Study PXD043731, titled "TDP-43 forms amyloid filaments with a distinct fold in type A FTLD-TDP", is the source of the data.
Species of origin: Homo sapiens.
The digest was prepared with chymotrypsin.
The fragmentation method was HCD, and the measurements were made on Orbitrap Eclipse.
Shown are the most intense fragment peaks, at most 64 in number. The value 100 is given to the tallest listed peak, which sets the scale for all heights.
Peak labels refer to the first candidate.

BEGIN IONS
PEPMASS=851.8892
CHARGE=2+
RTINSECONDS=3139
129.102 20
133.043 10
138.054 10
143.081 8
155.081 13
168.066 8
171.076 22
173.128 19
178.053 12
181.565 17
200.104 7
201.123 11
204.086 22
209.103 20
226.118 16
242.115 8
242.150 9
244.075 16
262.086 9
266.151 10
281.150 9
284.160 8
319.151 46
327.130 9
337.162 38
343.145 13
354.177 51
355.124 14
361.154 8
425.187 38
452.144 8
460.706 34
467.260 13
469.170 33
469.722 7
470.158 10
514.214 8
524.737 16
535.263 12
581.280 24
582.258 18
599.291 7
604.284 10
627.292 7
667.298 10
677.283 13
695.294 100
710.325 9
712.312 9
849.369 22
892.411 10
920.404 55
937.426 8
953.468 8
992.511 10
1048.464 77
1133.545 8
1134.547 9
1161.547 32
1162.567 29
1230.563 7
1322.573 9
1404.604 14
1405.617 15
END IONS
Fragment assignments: {"133.043": "C(cam) immonium", "155.081": "int(PG)", "173.128": "int(TV-CO)", "200.104": "int(AQ)", "201.123": "int(TV)", "209.103": "b2+", "226.118": "int(QP)", "242.150": "int(QL)", "244.075": "int(TC[+57.0215]-H2O)", "262.086": "int(TC[+57.0215])", "281.150": "y2+", "319.151": "b3-H2O+", "337.162": "b3+", "343.145": "int(C[+57.0215]TV-H2O)", "354.177": "int(PGAQ)", "361.154": "int(C[+57.0215]TV)", "425.187": "b8++", "460.706": "b9++", "467.260": "int(PGAQL)", "524.737": "b10++", "535.263": "b5+", "581.280": "b11++", "627.292": "int(PGAQLC[+57.0215])", "667.298": "a6+", "677.283": "b6-H2O+", "695.294": "b6+", "849.369": "b8+", "892.411": "a9+", "920.404": "b9+", "1048.464": "b10+", "1133.545": "a11+", "1134.547": "a11+ iso1", "1161.547": "b11+", "1404.604": "b13-H2O+", "1405.617": "b13-H2O+ iso1"}
First choice: HAQPTC[+57.0215]PGAQLC[+57.0215]TVY (prob. 99%)
Mods: carbamidomethylation on C6 and carbamidomethylation on C12; Error: +2.1 ppm; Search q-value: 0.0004; Taxon: Homo sapiens; Specificity: one end was not made by the enzyme